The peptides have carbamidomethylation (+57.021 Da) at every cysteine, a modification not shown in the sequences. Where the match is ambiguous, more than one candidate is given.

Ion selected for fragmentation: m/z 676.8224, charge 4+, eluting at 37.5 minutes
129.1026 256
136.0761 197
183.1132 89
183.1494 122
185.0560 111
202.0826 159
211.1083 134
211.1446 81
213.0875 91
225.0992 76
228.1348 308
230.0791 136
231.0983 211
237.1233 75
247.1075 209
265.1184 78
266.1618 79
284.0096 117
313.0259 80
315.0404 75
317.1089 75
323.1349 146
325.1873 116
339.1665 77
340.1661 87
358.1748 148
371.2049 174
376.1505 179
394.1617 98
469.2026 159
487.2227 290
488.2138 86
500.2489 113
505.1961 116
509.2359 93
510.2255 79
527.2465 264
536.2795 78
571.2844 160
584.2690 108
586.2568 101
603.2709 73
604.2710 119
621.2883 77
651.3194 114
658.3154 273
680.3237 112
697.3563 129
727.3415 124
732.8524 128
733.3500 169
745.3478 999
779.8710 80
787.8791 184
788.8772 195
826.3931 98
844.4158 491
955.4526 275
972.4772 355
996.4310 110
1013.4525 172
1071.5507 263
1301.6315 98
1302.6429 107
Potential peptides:
- DNKEPLNSDVQYTEVQVSSAESHK [99%]
Modifications: none | Molecular formula: C113H178N32O45 | Error: -0.7 ppm | Explained intensity: 82% | Source protein: Platelet endothelial cell adhesion molecule (PECAM1, P16284) | Position in protein: 679-702 | Protein's organism: Homo sapiens | Order taken from the database: D1-N2, N7-D9, V10-Q11, T13-E14, S22-K24
Interpreted peaks:
mz,ion
745.35,y7+
844.42,y8+
972.48,y9+
228.13,internal-LN
487.22,b4+
955.45,y9-NH3+
658.32,y6+
527.25,internal-PLNSD
1071.55,y10+
129.10,y1-H2O+
231.10,internal-TE
247.11,internal-YT-H2O
136.08,immonium Y
787.88,y14-H2O++
376.15,internal-YTE-H2O
371.20,y3+
1013.45,b9+
733.35,y13++ 13C
571.28,y5+
469.20,b4-H2O+
202.08,a2+
358.17,b3+
230.08,b2+
697.36,b6+
732.85,y13++
727.34,y7-H2O+
183.15,internal-PL-CO
325.19,internal-PLN
651.32,y12++
500.25,y4+
680.32,b6-NH3+
996.43,b9-NH3+
584.27,b5+
1302.64,y12+ 13C
1301.63,y12+
826.39,y8-H2O+
394.16,internal-YTE
213.09,internal-TE-H2O
340.17,b3-H2O+
211.14,internal-PL
266.16,y2-H2O+
265.12,internal-YT
536.28,y10++
225.10,internal-SH
317.11,internal-NSD
237.12,internal-YT-CO

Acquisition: The sample was obtained from Homo sapiens. MS/MS fragmentation: HCD.